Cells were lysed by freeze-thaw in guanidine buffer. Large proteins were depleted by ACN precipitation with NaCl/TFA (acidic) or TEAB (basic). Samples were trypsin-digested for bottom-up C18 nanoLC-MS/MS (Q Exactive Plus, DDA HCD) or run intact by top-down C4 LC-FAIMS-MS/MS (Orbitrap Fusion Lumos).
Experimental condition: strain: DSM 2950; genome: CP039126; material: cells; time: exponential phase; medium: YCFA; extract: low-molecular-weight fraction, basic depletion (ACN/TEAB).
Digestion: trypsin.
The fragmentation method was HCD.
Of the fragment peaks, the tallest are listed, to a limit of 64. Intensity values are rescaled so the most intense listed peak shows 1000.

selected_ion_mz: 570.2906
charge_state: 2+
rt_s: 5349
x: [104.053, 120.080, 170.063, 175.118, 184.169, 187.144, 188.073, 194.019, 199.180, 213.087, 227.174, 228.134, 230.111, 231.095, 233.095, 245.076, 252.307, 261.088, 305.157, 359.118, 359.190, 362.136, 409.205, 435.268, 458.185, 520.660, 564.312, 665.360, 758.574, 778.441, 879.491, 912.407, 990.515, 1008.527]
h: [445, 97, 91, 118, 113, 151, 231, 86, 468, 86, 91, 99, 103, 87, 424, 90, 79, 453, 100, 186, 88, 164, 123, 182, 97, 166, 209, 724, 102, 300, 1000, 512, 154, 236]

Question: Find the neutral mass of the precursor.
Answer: Multiplying (m/z − 1.00728) by 2 gives a neutral mass of 1138.567 Da.

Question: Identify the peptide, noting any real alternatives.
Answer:
1) METLTEIFR - 0.99

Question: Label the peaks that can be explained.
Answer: 879.491 (y7); 665.360 (y5); 261.088 (b2); 104.053 (Imm-M); 233.095 (a2); 778.441 (y6); 1008.527 (y8); 564.312 (y4); 435.268 (y3); 362.136 (b3); 990.515 (y8-H2O); 175.118 (y1); 305.157 (y2-NH3); 120.080 (Imm-F); 231.095 (int(ET)); 213.087 (int(ET-H2O))

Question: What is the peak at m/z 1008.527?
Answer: The peak at m/z 1008.527 is assigned to y8, which represents the last 8 residues (ETLTEIFR), charge 1+.